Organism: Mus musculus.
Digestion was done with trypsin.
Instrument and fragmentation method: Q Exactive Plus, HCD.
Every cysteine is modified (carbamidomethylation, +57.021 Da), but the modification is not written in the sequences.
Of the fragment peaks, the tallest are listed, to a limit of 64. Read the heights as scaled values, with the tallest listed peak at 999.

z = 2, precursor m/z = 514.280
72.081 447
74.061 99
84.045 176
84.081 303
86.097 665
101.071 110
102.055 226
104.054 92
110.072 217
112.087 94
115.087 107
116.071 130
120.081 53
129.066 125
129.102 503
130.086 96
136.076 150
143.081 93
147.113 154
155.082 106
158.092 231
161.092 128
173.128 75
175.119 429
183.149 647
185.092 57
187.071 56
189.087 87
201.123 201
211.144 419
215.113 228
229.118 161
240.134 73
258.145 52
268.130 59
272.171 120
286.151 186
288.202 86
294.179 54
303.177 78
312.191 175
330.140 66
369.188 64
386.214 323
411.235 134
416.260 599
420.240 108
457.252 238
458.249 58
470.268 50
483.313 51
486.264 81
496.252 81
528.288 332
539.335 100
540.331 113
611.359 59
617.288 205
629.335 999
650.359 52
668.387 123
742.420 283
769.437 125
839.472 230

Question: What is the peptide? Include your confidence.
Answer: STPLTAAPGGR - 99%

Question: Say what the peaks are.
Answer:
175.12	y1
386.21	y4
457.25	y5
528.29	y6
629.34	y7
742.42	y8
839.47	y9
420.24	y9++
189.09	b2
158.09	y1-NH3
215.11	y2-NH3
369.19	y4-NH3
411.24	y9-H2O++
268.13	b3-H2O
161.09	a2
258.15	a3
240.13	int. AAP
294.18	int. TPL-H2O
312.19	int. TPL
74.06	immonium T
86.10	immonium L/I
112.09	immonium R-NH3

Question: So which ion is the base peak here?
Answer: At m/z 629.335 the ion is y7, which denotes the last 7 residues (TAAPGGR), charge 1+.

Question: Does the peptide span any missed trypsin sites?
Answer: Missed sites: 0.

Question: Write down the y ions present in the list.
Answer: y1, y4, y5, y6, y7, y8 and y9.